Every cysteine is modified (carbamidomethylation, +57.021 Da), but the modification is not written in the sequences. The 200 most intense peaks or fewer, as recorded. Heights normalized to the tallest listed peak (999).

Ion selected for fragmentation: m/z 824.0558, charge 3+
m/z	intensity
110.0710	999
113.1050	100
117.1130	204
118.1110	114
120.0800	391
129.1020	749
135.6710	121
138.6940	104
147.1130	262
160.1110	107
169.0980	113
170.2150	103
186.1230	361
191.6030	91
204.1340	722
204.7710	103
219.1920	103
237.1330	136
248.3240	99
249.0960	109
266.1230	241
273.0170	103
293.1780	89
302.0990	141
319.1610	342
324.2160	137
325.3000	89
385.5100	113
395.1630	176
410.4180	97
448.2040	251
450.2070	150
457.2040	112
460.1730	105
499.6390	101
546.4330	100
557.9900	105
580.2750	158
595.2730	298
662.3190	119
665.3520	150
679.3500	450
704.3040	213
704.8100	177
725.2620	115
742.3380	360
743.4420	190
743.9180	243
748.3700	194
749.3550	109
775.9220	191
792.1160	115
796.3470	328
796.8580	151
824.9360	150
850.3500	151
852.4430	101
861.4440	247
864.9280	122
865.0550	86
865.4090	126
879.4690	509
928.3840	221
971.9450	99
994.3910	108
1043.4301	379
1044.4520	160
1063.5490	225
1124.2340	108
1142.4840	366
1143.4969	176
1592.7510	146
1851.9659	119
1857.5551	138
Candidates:
1. GKEQHVSIPSHQVDADFFEDGK: 99%
Mods: none | Theoretical neutral mass: 2469.1561 Da | Intensity explained: 63% | Cleavages seen: 13 of 21 | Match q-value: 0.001 | Observed mass: 2469.146 Da
Interpreted peaks: 147.1130 (y1), 204.1340 (y2), 319.1610 (y3), 448.2040 (y4), 595.2730 (y5), 742.3380 (y6), 1043.4301 (y9), 1142.4840 (y10), 704.3040 (y12(2+)), 796.3470 (y14(2+)), 186.1230 (b2), 580.2750 (b5), 679.3500 (b6), 879.4690 (b8), 1063.5490 (b10), 864.9280 (b16(2+)), 129.1020 (y1-18), 169.0980 (b2-17), 662.3190 (b6-17), 748.3700 (b7-18), 749.3550 (b7-17), 861.4440 (b8-18), 237.1330 (HV internal), 266.1230 (QH internal), 302.0990 (DAD internal), 450.2070 (PSHQ internal), 110.0710 (imm H), 120.0800 (imm F), 704.8100 (y12(2+) isotope), 1143.4969 (y10 isotope)

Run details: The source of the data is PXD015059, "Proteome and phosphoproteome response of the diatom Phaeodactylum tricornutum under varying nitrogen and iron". Recorded for this sample: organism: Phaeodactylum tricornutum; material: cells. Protein digestion was performed with trypsin. Note that the instrument was LTQ Orbitrap Velos.